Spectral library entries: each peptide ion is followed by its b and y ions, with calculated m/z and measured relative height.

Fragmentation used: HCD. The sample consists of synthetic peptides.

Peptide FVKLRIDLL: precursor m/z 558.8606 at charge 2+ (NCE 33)
[
x=132.102, intensity=11, ion=y1
x=245.186, intensity=6, ion=y2
x=247.144, intensity=12, ion=b2
x=322.716, intensity=1, ion=b5^2
x=435.792, intensity=26, ion=y7^2
x=436.771, intensity=27, ion=b7^2
x=485.326, intensity=9, ion=y8^2
x=488.323, intensity=2, ion=b4
x=493.313, intensity=8, ion=b8^2
x=629.398, intensity=12, ion=y5
x=644.424, intensity=4, ion=b5
x=742.482, intensity=42, ion=y6
x=757.508, intensity=4, ion=b6
x=870.577, intensity=100, ion=y7
x=872.535, intensity=11, ion=b7
x=969.646, intensity=12, ion=y8
x=985.619, intensity=6, ion=b8
]

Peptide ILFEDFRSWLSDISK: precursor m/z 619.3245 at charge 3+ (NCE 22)
[
x=227.175, intensity=19, ion=b2
x=374.244, intensity=1, ion=b3
x=549.288, intensity=1, ion=y5
x=618.313, intensity=1, ion=b5
x=619.830, intensity=7, ion=y10^2
x=662.372, intensity=1, ion=y6
x=677.344, intensity=4, ion=y11^2
x=741.865, intensity=9, ion=y12^2
x=815.399, intensity=100, ion=y13^2
x=871.941, intensity=14, ion=y14^2
]

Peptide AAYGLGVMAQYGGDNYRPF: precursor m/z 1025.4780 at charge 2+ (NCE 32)
[
x=263.139, intensity=25, ion=y2
x=306.145, intensity=8, ion=b3
x=363.166, intensity=45, ion=b4
x=419.240, intensity=16, ion=y3
x=476.250, intensity=9, ion=b5
x=533.272, intensity=28, ion=b6
x=582.303, intensity=14, ion=y4
x=632.340, intensity=20, ion=b7
x=696.346, intensity=57, ion=y5
x=763.381, intensity=7, ion=b8
x=811.373, intensity=8, ion=y6
x=834.418, intensity=4, ion=b9
x=868.395, intensity=16, ion=y7
x=925.416, intensity=73, ion=y8
x=962.476, intensity=2, ion=b10
x=1088.480, intensity=70, ion=y9
x=1216.538, intensity=44, ion=y10
x=1287.575, intensity=84, ion=y11
x=1418.616, intensity=100, ion=y12
x=1517.684, intensity=20, ion=y13
x=1574.706, intensity=60, ion=y14
x=1687.790, intensity=4, ion=y15
x=1744.811, intensity=7, ion=y16
x=1787.817, intensity=2, ion=b17
]

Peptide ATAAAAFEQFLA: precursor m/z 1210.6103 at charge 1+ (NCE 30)
[
x=173.092, intensity=11, ion=b2
x=244.129, intensity=22, ion=b3
x=315.166, intensity=46, ion=b4
x=386.203, intensity=100, ion=b5
x=457.241, intensity=84, ion=b6
x=604.309, intensity=46, ion=b7
x=733.352, intensity=42, ion=b8
x=861.410, intensity=36, ion=b9
x=1008.479, intensity=22, ion=b10
]

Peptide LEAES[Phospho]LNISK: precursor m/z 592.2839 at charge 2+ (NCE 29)
[
x=147.113, intensity=22, ion=y1
x=234.145, intensity=32, ion=y2
x=243.134, intensity=100, ion=b2
x=314.171, intensity=14, ion=b3
x=347.229, intensity=10, ion=y3
x=461.272, intensity=15, ion=y4
x=471.221, intensity=15, ion=y8^2
x=574.356, intensity=9, ion=y5
x=741.354, intensity=20, ion=y6
x=941.434, intensity=85, ion=y8
x=1070.477, intensity=9, ion=y9
]

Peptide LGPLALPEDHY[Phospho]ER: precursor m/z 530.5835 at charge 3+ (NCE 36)
[
x=171.113, intensity=4, ion=b2
x=175.119, intensity=7, ion=y1
x=268.166, intensity=8, ion=b3
x=342.629, intensity=5, ion=y4^2
x=400.142, intensity=5, ion=y5^2
x=464.663, intensity=3, ion=y6^2
x=513.190, intensity=100, ion=y7^2
x=547.191, intensity=7, ion=y3
x=569.732, intensity=15, ion=y8^2
x=605.250, intensity=9, ion=y9^2
x=661.792, intensity=6, ion=y10^2
x=684.250, intensity=15, ion=y4
x=799.277, intensity=12, ion=y5
x=928.320, intensity=4, ion=y6
x=1025.372, intensity=42, ion=y7
x=1138.456, intensity=3, ion=y8
x=1209.494, intensity=1, ion=y9
]

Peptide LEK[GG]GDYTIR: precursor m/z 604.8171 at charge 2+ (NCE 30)
[
x=175.119, intensity=13, ion=y1
x=243.134, intensity=17, ion=b2
x=288.203, intensity=4, ion=y2
x=389.251, intensity=9, ion=y3
x=483.754, intensity=59, ion=y7^2
x=485.272, intensity=28, ion=b3
x=542.293, intensity=2, ion=b4
x=548.275, intensity=16, ion=y8^2
x=552.314, intensity=24, ion=y4
x=657.320, intensity=2, ion=b5
x=667.341, intensity=11, ion=y5
x=724.362, intensity=100, ion=y6
x=820.384, intensity=2, ion=b6
x=966.500, intensity=49, ion=y7
x=1034.515, intensity=1, ion=b8
x=1095.543, intensity=11, ion=y8
]

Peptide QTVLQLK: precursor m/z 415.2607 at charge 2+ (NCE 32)
[
x=147.113, intensity=47, ion=y1
x=230.114, intensity=5, ion=b2
x=251.173, intensity=1, ion=y4^2
x=260.197, intensity=63, ion=y2
x=300.708, intensity=5, ion=y5^2
x=329.182, intensity=2, ion=b3
x=388.255, intensity=33, ion=y3
x=442.266, intensity=5, ion=b4
x=501.340, intensity=100, ion=y4
x=600.408, intensity=45, ion=y5
x=683.409, intensity=3, ion=b6
x=701.456, intensity=11, ion=y6
]

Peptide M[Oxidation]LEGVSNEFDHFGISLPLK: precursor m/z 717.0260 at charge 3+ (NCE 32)
[
x=147.113, intensity=45, ion=y1
x=260.197, intensity=14, ion=y2
x=261.127, intensity=50, ion=b2
x=357.250, intensity=100, ion=y3
x=390.169, intensity=29, ion=b3
x=447.191, intensity=5, ion=b4
x=470.334, intensity=8, ion=y4
x=506.303, intensity=7, ion=y9^2
x=546.259, intensity=2, ion=b5
x=557.366, intensity=17, ion=y5
x=563.816, intensity=3, ion=y10^2
x=637.351, intensity=4, ion=y11^2
x=670.450, intensity=2, ion=y6
x=701.872, intensity=3, ion=y12^2
x=727.471, intensity=23, ion=y7
x=758.893, intensity=11, ion=y13^2
x=802.409, intensity=35, ion=y14^2
x=851.944, intensity=9, ion=y15^2
x=874.540, intensity=14, ion=y8
x=880.454, intensity=31, ion=y16^2
x=944.976, intensity=26, ion=y17^2
x=1001.518, intensity=2, ion=y18^2
x=1001.983, intensity=5, ion=b18^2
x=1011.599, intensity=10, ion=y9
x=1126.625, intensity=10, ion=y10
x=1273.694, intensity=8, ion=y11
x=1603.812, intensity=3, ion=y14
]

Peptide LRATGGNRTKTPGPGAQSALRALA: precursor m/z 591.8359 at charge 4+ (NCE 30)
[
x=415.248, intensity=7, ion=y8^2
x=418.574, intensity=4, ion=b12^3
x=430.277, intensity=11, ion=y4
x=437.581, intensity=7, ion=b13^3
x=464.260, intensity=7, ion=b9^2
x=469.932, intensity=19, ion=b14^3
x=488.939, intensity=15, ion=b15^3
x=512.618, intensity=70, ion=b16^3
x=513.626, intensity=7, ion=y16^3
x=527.804, intensity=19, ion=y11^2
x=528.307, intensity=19, ion=b10^2
x=543.361, intensity=30, ion=y5
x=555.304, intensity=100, ion=b17^3
x=556.315, intensity=11, ion=y12^2
x=578.831, intensity=11, ion=b11^2
x=584.315, intensity=33, ion=b18^3
x=604.841, intensity=7, ion=y13^2
x=607.994, intensity=15, ion=b19^3
x=614.398, intensity=41, ion=y6
x=655.868, intensity=44, ion=b13^2
x=697.723, intensity=4, ion=b21^3
x=701.430, intensity=93, ion=y7
x=721.402, intensity=15, ion=b22^3
x=732.905, intensity=15, ion=b15^2
x=759.096, intensity=7, ion=b23^3
x=768.424, intensity=30, ion=b16^2
x=829.489, intensity=26, ion=y8
x=832.453, intensity=7, ion=b17^2
x=900.526, intensity=7, ion=y9
x=957.548, intensity=11, ion=y10
]

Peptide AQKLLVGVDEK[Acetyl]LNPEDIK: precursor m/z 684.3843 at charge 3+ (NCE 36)
[
x=147.113, intensity=19, ion=y1
x=200.103, intensity=12, ion=b2
x=260.197, intensity=31, ion=y2
x=301.163, intensity=2, ion=y5^2
x=328.198, intensity=6, ion=b3
x=375.224, intensity=17, ion=y3
x=441.282, intensity=19, ion=b4
x=504.266, intensity=3, ion=y4
x=554.366, intensity=16, ion=b5
x=601.319, intensity=100, ion=y5
x=653.434, intensity=22, ion=b6
x=710.456, intensity=14, ion=b7
x=715.362, intensity=51, ion=y6
x=809.524, intensity=8, ion=b8
x=828.446, intensity=42, ion=y7
x=924.551, intensity=4, ion=b9
x=998.552, intensity=12, ion=y8
x=1053.594, intensity=6, ion=b10
x=1127.594, intensity=3, ion=y9
x=1242.621, intensity=6, ion=y10
x=1398.711, intensity=2, ion=y12
]

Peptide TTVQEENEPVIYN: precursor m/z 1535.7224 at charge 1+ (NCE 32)
[
x=203.103, intensity=23, ion=b2
x=296.124, intensity=57, ion=y2
x=302.171, intensity=12, ion=b3
x=409.208, intensity=31, ion=y3
x=430.230, intensity=36, ion=b4
x=559.272, intensity=50, ion=b5
x=605.329, intensity=100, ion=y5
x=688.315, intensity=34, ion=b6
x=802.358, intensity=17, ion=b7
x=931.400, intensity=96, ion=b8
]

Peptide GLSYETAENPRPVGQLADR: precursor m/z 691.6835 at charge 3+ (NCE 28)
[
x=171.113, intensity=16, ion=b2
x=175.119, intensity=6, ion=y1
x=258.145, intensity=14, ion=b3
x=421.208, intensity=1, ion=b4
x=428.238, intensity=2, ion=y8^2
x=550.251, intensity=3, ion=b5
x=554.815, intensity=17, ion=y10^2
x=611.836, intensity=18, ion=y11^2
x=676.357, intensity=23, ion=y12^2
x=711.876, intensity=36, ion=y13^2
x=762.400, intensity=100, ion=y14^2
x=826.921, intensity=100, ion=y15^2
x=855.468, intensity=7, ion=y8
x=908.453, intensity=47, ion=y16^2
x=951.969, intensity=77, ion=y17^2
]